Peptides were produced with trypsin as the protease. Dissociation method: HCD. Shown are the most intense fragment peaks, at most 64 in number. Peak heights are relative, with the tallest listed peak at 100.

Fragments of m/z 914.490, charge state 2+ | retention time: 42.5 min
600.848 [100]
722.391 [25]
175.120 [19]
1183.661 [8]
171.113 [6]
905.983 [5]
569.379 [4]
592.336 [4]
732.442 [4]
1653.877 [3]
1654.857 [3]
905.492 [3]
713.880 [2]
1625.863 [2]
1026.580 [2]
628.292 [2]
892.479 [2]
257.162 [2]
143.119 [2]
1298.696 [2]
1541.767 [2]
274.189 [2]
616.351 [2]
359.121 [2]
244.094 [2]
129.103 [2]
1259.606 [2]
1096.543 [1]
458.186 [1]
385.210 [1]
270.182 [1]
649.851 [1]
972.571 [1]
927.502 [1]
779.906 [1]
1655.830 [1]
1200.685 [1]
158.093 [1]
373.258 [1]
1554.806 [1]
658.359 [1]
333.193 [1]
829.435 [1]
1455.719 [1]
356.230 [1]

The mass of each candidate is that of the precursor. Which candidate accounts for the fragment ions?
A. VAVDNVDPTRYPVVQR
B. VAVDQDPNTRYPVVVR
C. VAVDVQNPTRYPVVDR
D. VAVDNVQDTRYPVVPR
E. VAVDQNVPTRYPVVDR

Which one? B, VAVDQDPNTRYPVVVR.

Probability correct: 99%
Ions assigned:
mz,ion
143.119,a2+
158.093,y1-NH3+
171.113,b2+
175.120,y1+
244.094,int DQ
257.162,y2-NH3+
270.182,b3+
274.189,y2+
356.230,y3-NH3+
359.121,int DQD
373.258,y3+
385.210,b4+
458.186,int VDQD
569.379,y5+
592.336,y10-NH3++
600.848,y10++
628.292,b6+
649.851,y11-NH3++
658.359,y11++
713.880,y12-NH3++
722.391,y12++
732.442,y6+
779.906,y13++
829.435,y14++
905.492,precursor-H2O++
905.983,precursor-NH3++
972.571,y8-NH3+
1096.543,b10+
1183.661,y10-NH3+
1200.685,y10+
1259.606,b11+
1298.696,y11-NH3+
1455.719,b13+
1541.767,y13-NH3+
1554.806,b14+
1625.863,a15+
1653.877,b15+